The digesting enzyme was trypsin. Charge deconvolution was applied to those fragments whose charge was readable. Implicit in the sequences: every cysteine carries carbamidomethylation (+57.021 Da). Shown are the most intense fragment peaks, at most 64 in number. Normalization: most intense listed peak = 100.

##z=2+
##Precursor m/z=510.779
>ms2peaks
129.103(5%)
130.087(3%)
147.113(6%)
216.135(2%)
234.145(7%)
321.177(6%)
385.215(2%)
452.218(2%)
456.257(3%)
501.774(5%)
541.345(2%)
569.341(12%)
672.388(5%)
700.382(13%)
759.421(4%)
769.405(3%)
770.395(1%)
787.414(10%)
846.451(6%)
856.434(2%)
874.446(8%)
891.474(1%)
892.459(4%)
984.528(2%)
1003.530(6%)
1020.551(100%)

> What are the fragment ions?
- 129.103: y1-H2O
- 130.087: y1-NH3
- 147.113: y1
- 216.135: y2-H2O
- 234.145: y2
- 321.177: y3
- 385.215: b3
- 452.218: y4
- 456.257: b4
- 501.774: precursor-H2O(2+)
- 541.345: a5
- 569.341: b5
- 672.388: a6
- 700.382: b6
- 759.421: a7
- 769.405: b7-H2O
- 787.414: b7
- 846.451: a8
- 856.434: b8-H2O
- 874.446: b8
- 1020.551: precursor

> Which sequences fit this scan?
RVEALMSSK, probability 0.99

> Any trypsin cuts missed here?
1, on the C-terminal side of R1.